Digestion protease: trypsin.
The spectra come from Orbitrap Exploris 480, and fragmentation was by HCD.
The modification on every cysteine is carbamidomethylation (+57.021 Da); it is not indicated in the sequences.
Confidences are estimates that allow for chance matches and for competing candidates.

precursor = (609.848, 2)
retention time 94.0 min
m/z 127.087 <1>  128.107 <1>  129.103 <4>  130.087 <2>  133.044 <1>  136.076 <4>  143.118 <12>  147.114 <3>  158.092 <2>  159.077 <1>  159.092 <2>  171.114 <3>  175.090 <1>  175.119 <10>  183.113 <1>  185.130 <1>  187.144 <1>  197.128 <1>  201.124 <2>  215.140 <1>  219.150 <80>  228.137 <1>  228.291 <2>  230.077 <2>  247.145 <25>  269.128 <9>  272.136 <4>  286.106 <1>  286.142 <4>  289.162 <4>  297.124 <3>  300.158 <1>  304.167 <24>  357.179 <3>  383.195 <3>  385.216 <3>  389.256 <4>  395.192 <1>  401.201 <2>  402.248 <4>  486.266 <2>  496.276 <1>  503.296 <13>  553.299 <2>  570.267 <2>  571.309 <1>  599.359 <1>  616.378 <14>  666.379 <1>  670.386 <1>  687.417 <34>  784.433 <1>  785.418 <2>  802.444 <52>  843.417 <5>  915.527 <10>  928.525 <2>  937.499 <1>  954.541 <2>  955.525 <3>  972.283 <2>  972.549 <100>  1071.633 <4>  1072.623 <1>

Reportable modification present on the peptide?
No, there is none to report.

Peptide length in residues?
The peptide has 11 residues.

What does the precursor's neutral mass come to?
That works out to 1217.681 Da: (m/z − 1.00728) × 2.

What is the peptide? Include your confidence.
FVGIDALTINR (99%)

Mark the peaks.
m/z 143.118: GI-CO internal
m/z 158.092: y1-NH3+
m/z 171.114: GI internal
m/z 175.119: y1+
m/z 185.130: AL internal
m/z 187.144: LT-CO internal
m/z 197.128: LT-H2O internal
m/z 215.140: LT internal
m/z 219.150: a2+
m/z 228.137: IN internal
m/z 247.145: b2+
m/z 272.136: y2-NH3+
m/z 286.142: GID internal
m/z 289.162: y2+
m/z 300.158: IDA internal
m/z 304.167: b3+
m/z 357.179: GIDA internal
m/z 385.216: y3-NH3+
m/z 402.248: y3+
m/z 486.266: y4-NH3+
m/z 503.296: y4+
m/z 599.359: y5-NH3+
m/z 616.378: y5+
m/z 670.386: y6-NH3+
m/z 687.417: y6+
m/z 784.433: y7-H2O+
m/z 785.418: y7-NH3+
m/z 802.444: y7+
m/z 915.527: y8+
m/z 954.541: y9-H2O+
m/z 955.525: y9-NH3+
m/z 972.549: y9+

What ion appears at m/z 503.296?
The ion at m/z 503.296 is y4+, corresponding to the last 4 residues (TINR), charge 1+.

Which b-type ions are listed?
b2 and b3.

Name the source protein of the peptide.
methenyltetrahydrofolate cyclohydrolase (101741628, A0A8R2M678), residues 91 to 101 (not unique: other genes encoding it, 1).

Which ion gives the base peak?
m/z: 972.549 | Ion: y9+ | Description: the last 9 residues (GIDALTINR), charge 1+